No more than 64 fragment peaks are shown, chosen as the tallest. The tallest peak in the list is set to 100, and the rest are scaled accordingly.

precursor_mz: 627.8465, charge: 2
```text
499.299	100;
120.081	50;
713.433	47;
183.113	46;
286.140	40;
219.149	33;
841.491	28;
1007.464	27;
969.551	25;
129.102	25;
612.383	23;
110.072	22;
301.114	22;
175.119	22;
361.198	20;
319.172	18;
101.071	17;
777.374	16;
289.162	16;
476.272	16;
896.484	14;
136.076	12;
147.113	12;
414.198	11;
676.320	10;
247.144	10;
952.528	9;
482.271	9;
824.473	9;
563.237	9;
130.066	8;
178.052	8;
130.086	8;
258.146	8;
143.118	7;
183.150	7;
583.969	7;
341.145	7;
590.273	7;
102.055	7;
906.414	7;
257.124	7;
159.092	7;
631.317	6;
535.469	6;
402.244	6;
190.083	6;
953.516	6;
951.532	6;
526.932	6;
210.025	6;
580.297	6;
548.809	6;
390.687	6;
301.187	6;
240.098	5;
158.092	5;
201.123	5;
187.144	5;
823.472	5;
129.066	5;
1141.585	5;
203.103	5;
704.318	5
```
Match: (+57.02)-LDQQTLPLGGR 45%; LD(+57.02)QQTLPLGGR 40%
The doubt is over which residue is modified.
From protein: RNA-binding protein 10 (RBM10, P98175); Measured neutral mass: 1253.678 Da
Annotation under the best match: y5 (499.299); y7 (713.433); b2 (286.140); y8 (841.491); y9 (969.551); y6 (612.383); y1 (175.119); imm. Q (101.071); y3 (289.162); y9-H2O^2+ (476.272); b3 (414.198); y9-NH3 (952.528); y5-NH3 (482.271); y8-NH3 (824.473); a2 (258.146); a1 (143.118); int QQ (257.124); y4 (402.244); y9-H2O (951.532); y1-NH3 (158.092); y8-H2O (823.472)

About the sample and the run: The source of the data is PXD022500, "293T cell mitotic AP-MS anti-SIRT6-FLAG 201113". Biological source: Homo sapiens. The study asks how SIRT6 and the anaphase-promoting complex (APC/C) regulate each other during mitosis. HEK293T cells stably expressing FLAG-tagged SIRT6 or an empty vector were arrested in mitosis with paclitaxel, and anti-FLAG immunoprecipitates were analysed by affinity purification mass spectrometry to find SIRT6 interaction partners. Experimental condition: strain: HEK293T; material: cells; treatment: paclitaxel (mitotic arrest); time: mitosis; medium: DMEM with 10% fetal bovine serum; extract: anti-FLAG immunoprecipitation, in-gel digest. Proteolytic enzyme: trypsin. Recorded with HCD fragmentation (instrument: Q Exactive HF).